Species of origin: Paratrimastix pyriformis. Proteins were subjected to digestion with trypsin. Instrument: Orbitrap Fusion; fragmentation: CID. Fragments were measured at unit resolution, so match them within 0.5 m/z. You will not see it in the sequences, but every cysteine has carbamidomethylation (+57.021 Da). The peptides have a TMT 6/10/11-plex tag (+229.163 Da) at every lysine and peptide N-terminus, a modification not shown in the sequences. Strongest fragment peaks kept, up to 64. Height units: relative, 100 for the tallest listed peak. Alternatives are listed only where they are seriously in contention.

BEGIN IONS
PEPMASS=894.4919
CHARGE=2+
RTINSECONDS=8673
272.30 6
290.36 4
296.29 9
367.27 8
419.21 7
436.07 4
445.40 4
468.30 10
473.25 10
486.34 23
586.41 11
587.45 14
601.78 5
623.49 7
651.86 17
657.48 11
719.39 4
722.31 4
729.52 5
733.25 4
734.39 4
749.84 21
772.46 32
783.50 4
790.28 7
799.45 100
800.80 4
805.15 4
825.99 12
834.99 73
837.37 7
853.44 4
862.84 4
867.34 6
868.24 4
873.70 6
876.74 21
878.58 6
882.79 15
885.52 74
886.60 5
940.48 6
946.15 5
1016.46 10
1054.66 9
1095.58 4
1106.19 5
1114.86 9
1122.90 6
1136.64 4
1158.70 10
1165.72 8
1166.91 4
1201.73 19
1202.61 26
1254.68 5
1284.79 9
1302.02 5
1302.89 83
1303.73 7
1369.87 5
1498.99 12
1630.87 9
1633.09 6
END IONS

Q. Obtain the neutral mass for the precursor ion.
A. The calculation (m/z − 1.00728) × 2 returns 1786.969 Da.

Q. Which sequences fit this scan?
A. SLGVADPANFTPVVAT, probability 99%

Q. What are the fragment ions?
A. y3-H2O (272.30) | y3 (290.36) | y5-H2O (468.30) | y5 (486.34) | b4 (586.41) | y6 (587.45) | b5 (657.48) | y7 (734.39) | b6 (772.46) | p-H2O^2 (885.52) | b8 (940.48) | y10 (1016.46) | b9 (1054.66) | b10 (1201.73) | y12 (1202.61) | b11-H2O (1284.79) | b11 (1302.89) | b11 isotope (1303.73) | b13 (1498.99)

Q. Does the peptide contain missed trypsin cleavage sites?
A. It has none.